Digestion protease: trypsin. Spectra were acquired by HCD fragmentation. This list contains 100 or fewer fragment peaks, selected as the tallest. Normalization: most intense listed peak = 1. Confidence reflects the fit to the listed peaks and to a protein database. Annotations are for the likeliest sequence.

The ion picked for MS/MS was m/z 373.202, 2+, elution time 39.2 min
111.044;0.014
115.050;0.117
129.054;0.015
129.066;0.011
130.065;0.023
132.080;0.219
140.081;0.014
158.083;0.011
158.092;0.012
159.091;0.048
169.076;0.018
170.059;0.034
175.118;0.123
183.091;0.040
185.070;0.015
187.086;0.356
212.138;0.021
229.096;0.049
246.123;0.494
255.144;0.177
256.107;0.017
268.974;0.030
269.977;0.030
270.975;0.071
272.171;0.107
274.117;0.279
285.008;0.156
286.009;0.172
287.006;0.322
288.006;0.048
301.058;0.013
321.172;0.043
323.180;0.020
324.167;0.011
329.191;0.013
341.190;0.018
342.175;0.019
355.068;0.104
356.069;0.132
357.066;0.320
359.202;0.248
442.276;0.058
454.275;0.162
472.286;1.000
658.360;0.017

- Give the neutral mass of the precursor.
  Result 744.389 Da; calc: (m/z − 1.00728) × 2.

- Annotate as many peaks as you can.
  175.118 → y1
272.171 → y2
359.202 → y3
472.286 → y4
658.360 → y5
274.117 → b2
158.092 → y1-NH3
255.144 → y2-NH3
341.190 → y3-H2O
342.175 → y3-NH3
454.275 → y4-H2O
321.172 → y5-NH3²⁺
256.107 → b2-H2O
246.123 → a2
159.091 → imm(W)

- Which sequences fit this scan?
  SWLSPR
Confidence: 99%

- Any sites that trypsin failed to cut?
  Zero.